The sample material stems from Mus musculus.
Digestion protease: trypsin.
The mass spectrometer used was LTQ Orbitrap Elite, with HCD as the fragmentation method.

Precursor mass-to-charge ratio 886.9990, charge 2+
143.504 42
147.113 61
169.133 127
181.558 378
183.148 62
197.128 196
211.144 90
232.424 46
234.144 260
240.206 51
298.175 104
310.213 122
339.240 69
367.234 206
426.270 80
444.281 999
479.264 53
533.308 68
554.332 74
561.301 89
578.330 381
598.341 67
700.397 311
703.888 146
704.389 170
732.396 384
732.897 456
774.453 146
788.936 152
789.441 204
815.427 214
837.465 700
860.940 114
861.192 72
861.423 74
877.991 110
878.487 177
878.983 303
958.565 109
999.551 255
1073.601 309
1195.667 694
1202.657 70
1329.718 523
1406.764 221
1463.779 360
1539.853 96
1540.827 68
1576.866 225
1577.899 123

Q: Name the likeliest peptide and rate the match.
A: {"VPIGPNPVLADQQPLSK": "99%"}

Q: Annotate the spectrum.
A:
147.113 → y1
234.144 → y2
444.281 → y4
700.397 → y6
815.427 → y7
999.551 → y9
1195.667 → y11
598.341 → y11²⁺
1406.764 → y13
703.888 → y13²⁺
1463.779 → y14
732.396 → y14²⁺
1576.866 → y15
788.936 → y15²⁺
837.465 → y16²⁺
197.128 → b2
310.213 → b3
367.234 → b4
578.330 → b6
774.453 → b8
958.565 → b10
1073.601 → b11
1329.718 → b13
1539.853 → b15
426.270 → y4-H2O
554.332 → y5-H2O
561.301 → b6-NH3
169.133 → a2
339.240 → a4
877.991 → prec-H2O²⁺
878.487 → prec-NH3²⁺
183.148 → internal PI-CO
211.144 → internal PI
298.175 → internal PLS
479.264 → internal PIGPN
704.389 → y13²⁺ 13C
732.897 → y14²⁺ 13C
789.441 → y15²⁺ 13C
878.983 → prec-NH3²⁺ 13C

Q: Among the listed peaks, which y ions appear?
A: y1, y2, y4, y6, y7, y9, y11, y13, y14, y15 and y16.

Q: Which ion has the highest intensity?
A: m/z 444.281: y4, the last 4 residues (PLSK), charge 1+.

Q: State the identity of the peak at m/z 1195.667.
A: Ion y11 is the peak at m/z 1195.667: the last 11 residues (PVLADQQPLSK), charge 1+.

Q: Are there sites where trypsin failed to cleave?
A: Zero missed sites.